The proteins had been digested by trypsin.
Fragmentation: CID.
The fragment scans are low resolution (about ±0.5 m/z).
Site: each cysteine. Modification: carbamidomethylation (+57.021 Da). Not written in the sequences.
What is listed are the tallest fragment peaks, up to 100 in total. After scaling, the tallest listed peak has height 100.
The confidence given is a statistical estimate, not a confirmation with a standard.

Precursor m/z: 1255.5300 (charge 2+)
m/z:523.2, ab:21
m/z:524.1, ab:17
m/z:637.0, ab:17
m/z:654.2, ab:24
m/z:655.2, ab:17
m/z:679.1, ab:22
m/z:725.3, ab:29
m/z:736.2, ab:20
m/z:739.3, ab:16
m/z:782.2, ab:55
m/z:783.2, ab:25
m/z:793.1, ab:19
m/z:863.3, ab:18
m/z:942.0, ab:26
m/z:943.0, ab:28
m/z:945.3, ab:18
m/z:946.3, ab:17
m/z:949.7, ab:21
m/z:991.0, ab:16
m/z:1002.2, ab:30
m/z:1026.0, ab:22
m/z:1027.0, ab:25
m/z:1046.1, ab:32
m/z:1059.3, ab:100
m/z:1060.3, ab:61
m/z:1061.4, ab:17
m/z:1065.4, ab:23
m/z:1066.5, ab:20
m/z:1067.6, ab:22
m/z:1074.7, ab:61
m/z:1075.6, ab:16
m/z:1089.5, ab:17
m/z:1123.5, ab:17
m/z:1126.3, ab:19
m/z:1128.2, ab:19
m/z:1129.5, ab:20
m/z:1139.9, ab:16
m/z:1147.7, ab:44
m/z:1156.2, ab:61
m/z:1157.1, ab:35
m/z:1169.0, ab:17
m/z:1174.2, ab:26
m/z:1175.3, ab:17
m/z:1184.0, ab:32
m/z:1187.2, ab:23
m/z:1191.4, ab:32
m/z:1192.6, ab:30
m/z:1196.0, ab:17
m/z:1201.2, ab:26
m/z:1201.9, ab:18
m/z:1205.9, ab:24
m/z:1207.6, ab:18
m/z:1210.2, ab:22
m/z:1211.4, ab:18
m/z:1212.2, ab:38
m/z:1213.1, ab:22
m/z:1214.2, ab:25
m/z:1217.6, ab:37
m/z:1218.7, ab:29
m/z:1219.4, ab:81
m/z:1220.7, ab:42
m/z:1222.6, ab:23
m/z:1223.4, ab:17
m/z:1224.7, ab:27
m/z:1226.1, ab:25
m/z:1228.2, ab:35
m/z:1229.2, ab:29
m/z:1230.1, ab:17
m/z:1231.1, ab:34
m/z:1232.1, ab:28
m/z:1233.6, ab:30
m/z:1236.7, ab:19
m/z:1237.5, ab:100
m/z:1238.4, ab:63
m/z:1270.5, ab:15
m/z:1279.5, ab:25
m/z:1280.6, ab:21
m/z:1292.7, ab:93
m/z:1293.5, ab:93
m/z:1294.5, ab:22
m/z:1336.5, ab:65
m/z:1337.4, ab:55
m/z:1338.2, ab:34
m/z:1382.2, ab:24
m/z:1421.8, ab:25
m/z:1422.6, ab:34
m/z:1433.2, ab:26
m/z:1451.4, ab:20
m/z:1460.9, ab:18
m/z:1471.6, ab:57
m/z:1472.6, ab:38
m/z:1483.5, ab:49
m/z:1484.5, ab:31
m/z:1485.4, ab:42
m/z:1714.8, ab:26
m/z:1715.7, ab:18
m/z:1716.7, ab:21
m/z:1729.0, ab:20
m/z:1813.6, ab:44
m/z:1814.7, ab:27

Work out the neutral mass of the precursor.
2509.045 Da, the result of (m/z minus 1.00728) times 2.

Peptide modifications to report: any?
No, none to report.

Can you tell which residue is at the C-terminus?
Residue: arginine (R).

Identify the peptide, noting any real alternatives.
AGAYGGGYGGSEFGGYGGYGAMGGAYR (near certain, 99%)

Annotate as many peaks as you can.
y5	523.2
y6	654.2
b8-H2O	679.1
y7	725.3
b9-H2O	736.2
y8	782.2
y9	945.3
y10	1002.2
y22++	1046.1
y11	1059.3
y11 iso1	1060.3
y23++	1074.7
y25++	1191.4
b15-H2O	1270.5
y13	1279.5
y13 iso1	1280.6
y14	1336.5
y14 iso1	1337.4
b16	1451.4
y15	1483.5
y15 iso1	1484.5
y19	1813.6
y19 iso1	1814.7